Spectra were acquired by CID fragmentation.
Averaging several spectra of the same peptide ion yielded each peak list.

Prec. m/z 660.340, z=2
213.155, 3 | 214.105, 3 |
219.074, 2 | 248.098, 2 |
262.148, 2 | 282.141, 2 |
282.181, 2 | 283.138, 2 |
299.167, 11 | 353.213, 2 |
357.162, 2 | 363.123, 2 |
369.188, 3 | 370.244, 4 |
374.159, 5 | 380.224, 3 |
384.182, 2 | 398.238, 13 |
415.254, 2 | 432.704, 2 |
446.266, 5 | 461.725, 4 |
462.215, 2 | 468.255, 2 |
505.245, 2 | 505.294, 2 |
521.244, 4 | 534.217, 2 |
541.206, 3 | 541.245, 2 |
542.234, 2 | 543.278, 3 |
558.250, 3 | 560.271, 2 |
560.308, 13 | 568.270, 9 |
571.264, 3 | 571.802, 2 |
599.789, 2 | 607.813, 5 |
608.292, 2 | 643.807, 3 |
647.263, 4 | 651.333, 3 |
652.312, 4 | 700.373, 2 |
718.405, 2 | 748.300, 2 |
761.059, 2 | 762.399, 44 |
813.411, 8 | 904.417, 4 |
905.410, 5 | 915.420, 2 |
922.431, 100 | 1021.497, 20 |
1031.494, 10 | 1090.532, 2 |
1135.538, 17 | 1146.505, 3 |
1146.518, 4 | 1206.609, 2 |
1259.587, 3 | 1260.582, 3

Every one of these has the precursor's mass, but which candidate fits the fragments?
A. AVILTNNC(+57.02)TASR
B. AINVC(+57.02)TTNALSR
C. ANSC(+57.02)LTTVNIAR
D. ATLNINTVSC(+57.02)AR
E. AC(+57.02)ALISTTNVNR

Answer: B
The b and y ions that match come to 2 for A, 11 for B, 2 for C, 0 for D and 1 for E.

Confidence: high
Annotation: 922.431: y8; 762.399: y7; 1021.497: y9; 1135.538: y10; 560.308: y5; 398.238: b4; 299.167: b3; 568.270: y10(2+); 446.266: y4; 905.410: y8-17; 904.417: y8-18; 370.244: a4; 461.725: y8(2+); 651.333: parent-18(2+); 380.224: b4-18; 543.278: y5-17; 363.123: int C(+57.02)TT; 282.141: b3-17; 262.148: y2; 541.245: b5-17